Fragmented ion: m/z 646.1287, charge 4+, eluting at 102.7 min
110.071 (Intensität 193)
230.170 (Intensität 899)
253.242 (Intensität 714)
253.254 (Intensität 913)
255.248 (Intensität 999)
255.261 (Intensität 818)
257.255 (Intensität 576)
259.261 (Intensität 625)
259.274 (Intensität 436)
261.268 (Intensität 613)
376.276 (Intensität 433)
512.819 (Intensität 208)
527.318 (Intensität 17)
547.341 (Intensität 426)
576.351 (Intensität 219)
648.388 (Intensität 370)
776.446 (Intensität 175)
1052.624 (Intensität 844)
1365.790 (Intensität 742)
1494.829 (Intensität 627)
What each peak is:
mz,ion
376.276,y1
547.341,y3
648.388,y4
776.446,y5
1052.624,b5
576.351,b6(2+)
1365.790,b8
1494.829,b9
110.071,immonium H
230.170,cleaved tag
Proposed peptide: [+229.1629]-AK[+229.1629]EQHVVDEVIVQTGNK[+229.1629], firm
Elemental formula: C105[13C]12H196N27[15N]3O34 | Calculated monoisotopic mass: 2580.4844 Da | Matched intensity: 45% | Cleavages seen: 8 of 16 | Measured neutral mass: 2580.486 Da

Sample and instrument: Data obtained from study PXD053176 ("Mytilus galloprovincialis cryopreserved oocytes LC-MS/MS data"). This one is from Mytilus galloprovincialis. Conditions of this sample: material: oocytes; multiplexed conditions: seawater control, DMSO 1.5 M, ethylene glycol 1.5 M, each cryoprotectant with flash freezing or monitored slow freezing; fraction: 4. Peptides were generated by digestion with trypsin. Spectra from LTQ Orbitrap Elite.